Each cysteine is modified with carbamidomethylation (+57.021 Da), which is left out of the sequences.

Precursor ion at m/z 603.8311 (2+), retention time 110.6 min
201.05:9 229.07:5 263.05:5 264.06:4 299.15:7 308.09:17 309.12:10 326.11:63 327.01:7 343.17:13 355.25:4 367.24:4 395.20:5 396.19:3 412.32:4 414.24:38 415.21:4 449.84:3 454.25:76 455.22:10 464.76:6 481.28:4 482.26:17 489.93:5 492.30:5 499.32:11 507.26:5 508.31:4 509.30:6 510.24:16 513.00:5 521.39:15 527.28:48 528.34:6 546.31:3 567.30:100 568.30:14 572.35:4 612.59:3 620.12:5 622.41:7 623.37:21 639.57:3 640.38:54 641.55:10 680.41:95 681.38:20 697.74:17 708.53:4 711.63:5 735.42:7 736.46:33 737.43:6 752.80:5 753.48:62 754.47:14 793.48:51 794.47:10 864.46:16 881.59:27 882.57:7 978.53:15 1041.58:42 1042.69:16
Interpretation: DLNALILKCF [almost certain, 99%]
PTMs: only the fixed ones | Chemical formula: C55H91N13O15S | Calculated monoisotopic mass: 1205.6478 Da | Precursor error: -0.2 ppm | Backbone bonds with an ion: 9 of 9 | Protein match: Upstream activation factor subunit spp27 (spp27, O74503) | Location: 43-52 | Observed mass: 1205.648 Da
Assignments:
326.11,y2
454.25,y3
567.30,y4
680.41,y5
793.48,y6
864.46,y7
978.53,y8
489.93,y8^2
546.31,y9^2
229.07,b2
343.17,b3
414.24,b4
527.28,b5
640.38,b6
753.48,b7
881.59,b8
1041.58,b9
521.39,b9^2
308.09,y2-H2O
509.30,b5-H2O
510.24,b5-NH3
622.41,b6-H2O
623.37,b6-NH3
735.42,b7-H2O
736.46,b7-NH3
201.05,a2
499.32,a5
415.21,b4 13C
455.22,y3 13C
528.34,b5 13C
568.30,y4 13C
641.55,b6 13C
681.38,y5 13C
737.43,b7-NH3 13C
754.47,b7 13C
794.47,y6 13C
882.57,b8 13C
1042.69,b9 13C

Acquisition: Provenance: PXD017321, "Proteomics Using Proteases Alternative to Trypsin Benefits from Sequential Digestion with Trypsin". The origin of the sample is Schizosaccharomyces pombe OY26. Sample conditions: strain: oy26; material: whole cell lysate; extract: in-gel digest with AspN. Proteolytic enzyme: Asp-N. Recorded with CID fragmentation (instrument: LTQ Orbitrap Elite). The fragment scans are low resolution (about ±0.5 m/z).